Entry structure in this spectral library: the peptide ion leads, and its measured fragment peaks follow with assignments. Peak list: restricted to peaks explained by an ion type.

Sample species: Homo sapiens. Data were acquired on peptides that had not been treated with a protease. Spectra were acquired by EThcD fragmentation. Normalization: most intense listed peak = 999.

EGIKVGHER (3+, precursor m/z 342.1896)
110.071 32 imm(H)
169.061 106 b_2-H2O
187.070 64 b_2
249.626 109 y_4++
288.143 144 z_2
299.161 84 y_5++
300.155 64 b_3
304.161 204 y_2
336.187 806 parent-H2O+++
355.199 74 z_6++
363.204 137 y_6++
419.745 101 y_7++
425.202 240 z_3
440.253 99 z_8++
445.277 512 c_4
544.346 100 c_5
581.292 511 z_5
597.313 201 y_5
601.368 553 c_6
709.388 570 z_6
725.408 93 y_6
738.425 792 c_7
822.470 252 z_7
823.480 264 z_7+H
867.469 999 c_8
880.501 203 z_8+H
Probability: 99%

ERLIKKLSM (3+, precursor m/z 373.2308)
303.177 999 c_2
393.273 211 c_6++
416.267 194 c_3
449.813 377 c_7++
478.269 276 y_4
493.334 372 c_8++
493.832 377 c_8++ 13C
528.340 188 c_4-H
529.349 474 c_4
657.443 444 c_5
816.514 875 z_7
898.629 205 c_7
Probability: 99%

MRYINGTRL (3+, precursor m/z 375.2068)
288.150 131 b_2
288.203 120 y_2
305.175 999 c_2
372.223 159 y_3-NH3
446.274 199 y_4
468.242 272 c_3
488.774 112 z_8++
505.270 802 c_8++
581.324 703 c_4
657.377 258 z_6
695.368 271 c_5
752.390 299 c_6
820.442 901 z_7
836.461 143 y_7
853.430 543 c_7
976.542 106 z_8
977.551 305 z_8+H
1009.519 150 c_8
Probability: 99%